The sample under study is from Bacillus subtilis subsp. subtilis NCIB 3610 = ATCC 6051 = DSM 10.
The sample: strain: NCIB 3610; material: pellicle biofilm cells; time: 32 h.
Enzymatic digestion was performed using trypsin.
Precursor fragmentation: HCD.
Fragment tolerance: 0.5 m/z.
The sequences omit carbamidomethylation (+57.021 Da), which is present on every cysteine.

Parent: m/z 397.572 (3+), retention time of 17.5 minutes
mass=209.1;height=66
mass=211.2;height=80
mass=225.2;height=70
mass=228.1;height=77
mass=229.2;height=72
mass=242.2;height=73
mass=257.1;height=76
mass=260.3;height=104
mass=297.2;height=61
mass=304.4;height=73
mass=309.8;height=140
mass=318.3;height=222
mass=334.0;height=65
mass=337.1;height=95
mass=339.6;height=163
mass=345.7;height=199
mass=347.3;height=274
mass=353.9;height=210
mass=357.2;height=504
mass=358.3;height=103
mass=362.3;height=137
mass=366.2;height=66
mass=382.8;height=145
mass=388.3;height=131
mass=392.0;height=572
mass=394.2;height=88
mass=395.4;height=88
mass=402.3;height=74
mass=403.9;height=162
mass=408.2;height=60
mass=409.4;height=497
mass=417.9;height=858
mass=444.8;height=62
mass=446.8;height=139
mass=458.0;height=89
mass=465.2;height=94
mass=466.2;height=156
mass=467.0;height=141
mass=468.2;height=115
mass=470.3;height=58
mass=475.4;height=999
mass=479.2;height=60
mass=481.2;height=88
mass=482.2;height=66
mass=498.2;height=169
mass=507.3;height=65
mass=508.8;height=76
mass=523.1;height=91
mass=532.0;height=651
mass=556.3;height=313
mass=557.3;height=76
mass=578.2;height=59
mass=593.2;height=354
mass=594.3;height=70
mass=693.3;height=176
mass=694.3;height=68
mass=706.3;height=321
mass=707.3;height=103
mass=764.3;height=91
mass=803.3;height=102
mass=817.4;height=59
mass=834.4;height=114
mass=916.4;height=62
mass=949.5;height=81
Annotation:
m/z 357.2: y3 +PIK
m/z 556.3: y5 +AQ
m/z 693.3: y6 +H
m/z 347.3: y6++
m/z 764.3: y7 +A
m/z 382.8: y7++
m/z 446.8: y9++ +GA
m/z 949.5: y10 +G
m/z 475.4: y10++
m/z 532.0: y11++ +L
m/z 498.2: b6
m/z 318.3: b7++ +H
m/z 706.3: b8 +A
m/z 353.9: b8++
m/z 834.4: b9 +Q
m/z 417.9: b9++
m/z 466.2: b10++ +P
m/z 225.2: b2-NH3
m/z 481.2: b6-NH3
m/z 358.3: y3 isotope
m/z 557.3: y5 isotope
m/z 694.3: y6 isotope
m/z 707.3: b8 isotope
Candidates:
  KLGGAAHAQPIK: very strong, 99%
Calculated mass: 1189.6931 Da | Matched intensity: 55% | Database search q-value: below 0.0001 | Precursor neutral mass: 1189.694 Da